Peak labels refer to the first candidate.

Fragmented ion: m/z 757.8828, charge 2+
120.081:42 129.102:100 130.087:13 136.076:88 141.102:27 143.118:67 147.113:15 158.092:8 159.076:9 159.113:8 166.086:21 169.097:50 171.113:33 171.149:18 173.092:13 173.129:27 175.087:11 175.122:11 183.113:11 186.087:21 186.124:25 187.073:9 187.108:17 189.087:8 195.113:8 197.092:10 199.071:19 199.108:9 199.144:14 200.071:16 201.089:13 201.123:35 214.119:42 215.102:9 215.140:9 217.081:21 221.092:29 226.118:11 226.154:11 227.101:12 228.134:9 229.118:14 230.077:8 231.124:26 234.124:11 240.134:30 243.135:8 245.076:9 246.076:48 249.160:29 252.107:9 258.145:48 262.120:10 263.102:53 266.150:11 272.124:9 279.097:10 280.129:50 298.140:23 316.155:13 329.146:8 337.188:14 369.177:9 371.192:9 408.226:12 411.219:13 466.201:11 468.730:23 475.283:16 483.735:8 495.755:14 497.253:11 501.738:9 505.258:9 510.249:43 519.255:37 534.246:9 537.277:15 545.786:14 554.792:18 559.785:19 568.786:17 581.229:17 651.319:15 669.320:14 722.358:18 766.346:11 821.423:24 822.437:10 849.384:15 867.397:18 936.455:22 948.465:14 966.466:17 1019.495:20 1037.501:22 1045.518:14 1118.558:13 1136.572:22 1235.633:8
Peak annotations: y(1) +F at 166.086, y(2) +N at 280.129, b(2) +AV at 171.113, b(3) +G at 228.134, b(7) at 722.358, b(8) +V at 821.423, b(8)^2+ at 411.219, b(9) +D at 936.455, b(9)^2+ at 468.730, b(10) +T at 1037.501, b(10)^2+ at 519.255, b(11) +V at 1136.572, b(11)^2+ at 568.786, b(12) +V at 1235.633, y(2)-H2O at 262.120, y(2)-NH3 at 263.102, b(10)-H2O at 1019.495, b(10)-H2O^2+ at 510.249, b(11)-H2O at 1118.558, b(11)-H2O^2+ at 559.785, a(2) at 143.118, int NDV at 329.146, F immonium at 120.081
Assignment: AVGKHNDVDTVVNF
Estimated confidence: firm, 99%
Other possibilities: none
Modifications: none | Formula: C66H103N19O22 | Calculated mass: 1513.7525 Da | Cleavages seen: 9 of 13 | Residues the ladder does not order: A1-V2, K4-D7

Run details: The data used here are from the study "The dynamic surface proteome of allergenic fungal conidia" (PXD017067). Conditions of this sample: organism: Alternaria alternata; material: resting conidia. Proteolytic enzyme: trypsin. MS/MS acquired on Q Exactive.